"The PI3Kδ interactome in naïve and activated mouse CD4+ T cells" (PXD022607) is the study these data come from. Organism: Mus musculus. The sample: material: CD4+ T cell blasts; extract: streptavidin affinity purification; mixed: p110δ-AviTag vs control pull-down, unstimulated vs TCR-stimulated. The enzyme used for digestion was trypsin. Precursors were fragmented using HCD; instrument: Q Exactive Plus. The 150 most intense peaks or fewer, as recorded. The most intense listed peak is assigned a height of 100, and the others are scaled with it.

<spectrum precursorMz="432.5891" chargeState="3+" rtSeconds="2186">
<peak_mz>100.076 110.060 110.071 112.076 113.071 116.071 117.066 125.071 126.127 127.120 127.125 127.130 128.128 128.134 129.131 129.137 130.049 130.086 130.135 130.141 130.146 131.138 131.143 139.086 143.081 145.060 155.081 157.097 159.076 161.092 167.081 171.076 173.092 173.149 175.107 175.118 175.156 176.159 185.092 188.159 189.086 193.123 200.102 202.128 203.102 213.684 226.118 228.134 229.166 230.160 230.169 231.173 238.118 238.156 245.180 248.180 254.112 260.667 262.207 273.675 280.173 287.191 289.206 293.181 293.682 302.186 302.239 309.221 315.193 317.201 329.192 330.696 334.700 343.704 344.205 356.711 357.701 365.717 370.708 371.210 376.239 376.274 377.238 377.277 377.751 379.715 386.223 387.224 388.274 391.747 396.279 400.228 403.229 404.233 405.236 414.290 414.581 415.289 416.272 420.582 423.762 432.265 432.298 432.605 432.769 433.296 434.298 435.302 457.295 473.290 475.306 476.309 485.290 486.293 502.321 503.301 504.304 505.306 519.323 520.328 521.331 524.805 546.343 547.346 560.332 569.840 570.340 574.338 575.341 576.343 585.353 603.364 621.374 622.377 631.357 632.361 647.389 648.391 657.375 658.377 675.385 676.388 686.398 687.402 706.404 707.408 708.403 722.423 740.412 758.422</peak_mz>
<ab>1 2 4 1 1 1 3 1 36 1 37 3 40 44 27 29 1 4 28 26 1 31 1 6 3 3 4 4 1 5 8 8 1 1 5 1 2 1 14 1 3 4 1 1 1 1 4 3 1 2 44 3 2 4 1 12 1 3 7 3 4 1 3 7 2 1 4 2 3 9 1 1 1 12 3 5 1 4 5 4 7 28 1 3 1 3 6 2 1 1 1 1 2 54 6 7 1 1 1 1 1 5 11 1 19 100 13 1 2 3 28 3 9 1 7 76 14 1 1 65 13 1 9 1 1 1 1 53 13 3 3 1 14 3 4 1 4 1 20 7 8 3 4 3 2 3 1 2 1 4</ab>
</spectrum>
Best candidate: (+229.16)-SSVATTSGK(+229.16) [0.99]
Calculated monoisotopic mass: 1294.7498 Da | Error: -3.4 ppm | Cleavages seen: 7 of 8 | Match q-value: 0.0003 | Measured neutral mass: 1294.745 Da
Peak assignments: b3 503.30; y3 520.33; b2 404.23; b4 574.34; cleaved tag 230.17; reporter 128.13; reporter 128.13; reporter 127.13; reporter 126.13; reporter 131.14; reporter 129.14; reporter 130.14; y1 376.27; a3 475.31; reporter 129.13; reporter 130.14; b5-H2O 657.38; y4 621.37; b3 iso1 504.30; internal-TT-H2O 185.09; y3 iso1 521.33; b4 iso1 575.34; a4 546.34; b1 317.20; b3-H2O 485.29; b5 675.39; internal-TS-H2O 171.08; a2 376.24; b5-H2O iso1 658.38; y3-H2O 502.32; b2 iso1 405.24; b2-H2O 386.22; internal-TS-CO 161.09; internal-TT-CO 175.11; internal-AT-H2O 155.08; b6-H2O 758.42; a5 647.39; cleaved tag iso1 231.17; b5 iso1 676.39; a3 iso1 476.31; y3 2+ 260.67; y1 iso1 377.28; b4 iso2 576.34; y4 iso1 622.38; internal-SG 145.06; internal-SG-CO 117.07; reporter 127.13; internal-TS 189.09; a1 289.21; b2-H2O iso1 387.22; y5 722.42; reporter 130.15; y2-NH3 416.27; y4-H2O 603.36; a4 iso1 547.35; b3 iso2 505.31; reporter 131.14; reporter 127.12; y4-H2O 2+ 302.19; internal-TT 203.10; internal-AT 173.09; b3-H2O iso1 486.29; a5 iso1 648.39; y2-H2O 415.29